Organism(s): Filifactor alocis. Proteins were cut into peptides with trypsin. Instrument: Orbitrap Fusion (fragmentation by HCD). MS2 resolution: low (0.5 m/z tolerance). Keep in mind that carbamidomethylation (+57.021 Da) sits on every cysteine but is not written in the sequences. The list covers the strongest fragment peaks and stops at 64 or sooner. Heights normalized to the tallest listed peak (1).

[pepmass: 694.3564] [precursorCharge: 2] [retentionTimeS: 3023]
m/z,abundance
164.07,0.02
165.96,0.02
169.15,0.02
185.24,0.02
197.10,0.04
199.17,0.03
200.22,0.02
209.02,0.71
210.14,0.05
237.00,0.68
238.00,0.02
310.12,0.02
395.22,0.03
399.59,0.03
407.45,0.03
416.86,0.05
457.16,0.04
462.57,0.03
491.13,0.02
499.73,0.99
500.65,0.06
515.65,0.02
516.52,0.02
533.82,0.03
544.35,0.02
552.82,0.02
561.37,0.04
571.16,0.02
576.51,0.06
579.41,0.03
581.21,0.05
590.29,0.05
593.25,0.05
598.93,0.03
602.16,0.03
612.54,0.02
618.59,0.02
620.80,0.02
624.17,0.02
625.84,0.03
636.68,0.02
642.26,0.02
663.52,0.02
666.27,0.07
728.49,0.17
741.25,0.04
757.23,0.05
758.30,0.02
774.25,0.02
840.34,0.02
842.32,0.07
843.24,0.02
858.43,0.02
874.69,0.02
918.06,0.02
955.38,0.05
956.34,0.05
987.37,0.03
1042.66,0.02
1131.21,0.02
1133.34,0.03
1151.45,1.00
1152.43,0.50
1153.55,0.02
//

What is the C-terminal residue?
The residue is lysine (K).

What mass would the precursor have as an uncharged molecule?
First m/z − 1.00728, then × 2: 1386.698 Da.

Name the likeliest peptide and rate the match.
HVPVITCADTFK 0.99

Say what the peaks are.
395.22 [y3] | 581.21 [y5] | 741.25 [y6] | 842.32 [y7] | 955.38 [y8] | 1151.45 [y10] | 625.84 [y11^2] | 237.00 [b2] | 209.02 [a2] | 843.24 [y7 M+1] | 1152.43 [y10 M+1]